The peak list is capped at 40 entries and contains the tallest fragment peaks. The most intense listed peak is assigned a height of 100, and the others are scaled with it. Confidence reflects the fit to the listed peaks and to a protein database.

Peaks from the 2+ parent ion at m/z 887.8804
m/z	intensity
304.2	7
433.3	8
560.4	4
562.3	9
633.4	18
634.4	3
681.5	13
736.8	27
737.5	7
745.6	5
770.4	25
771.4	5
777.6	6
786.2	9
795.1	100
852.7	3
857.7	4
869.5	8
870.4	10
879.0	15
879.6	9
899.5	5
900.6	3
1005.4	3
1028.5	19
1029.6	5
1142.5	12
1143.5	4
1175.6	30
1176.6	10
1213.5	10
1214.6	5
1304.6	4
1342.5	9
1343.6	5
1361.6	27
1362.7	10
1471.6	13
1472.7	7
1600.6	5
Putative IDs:
* ADVQGEFEEHAEEER (confidence 0.99)
Share of listed intensity explained: 80%
Bonds covered: 14 of 14
Protein match: Ferritin (BatF92_03190, A0A0P0EWR5)
Protein's organism: Bacteroides thetaiotaomicron
Residues the ladder does not order: none
Peak assignments: [(304.2, "y2"), (433.3, "y3"), (562.3, "y4"), (633.4, "y5"), (770.4, "y6"), (899.5, "y7"), (1028.5, "y8"), (1175.6, "y9"), (1304.6, "y10"), (1361.6, "y11"), (681.5, "y11++"), (745.6, "y12++"), (795.1, "y13++"), (852.7, "y14++"), (1005.4, "b9"), (1142.5, "b10"), (1213.5, "b11"), (1342.5, "b12"), (1471.6, "b13"), (1600.6, "b14"), (879.0, "p-H2O++"), (634.4, "y5 13C"), (771.4, "y6 13C"), (900.6, "y7 13C"), (1029.6, "y8 13C"), (1143.5, "b10 13C"), (1176.6, "y9 13C"), (1214.6, "b11 13C"), (1362.7, "y11 13C")]

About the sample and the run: In terms of species, the sample is from Bacteroides thetaiotaomicron. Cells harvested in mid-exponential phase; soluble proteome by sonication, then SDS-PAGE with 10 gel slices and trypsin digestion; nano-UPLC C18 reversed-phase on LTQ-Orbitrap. Conditions of this sample: strain: 3731. Protease used: trypsin. The instrument in this experiment was LTQ Orbitrap Classic; ions were fragmented by CID. Expect fragment mass errors of up to 0.5 m/z.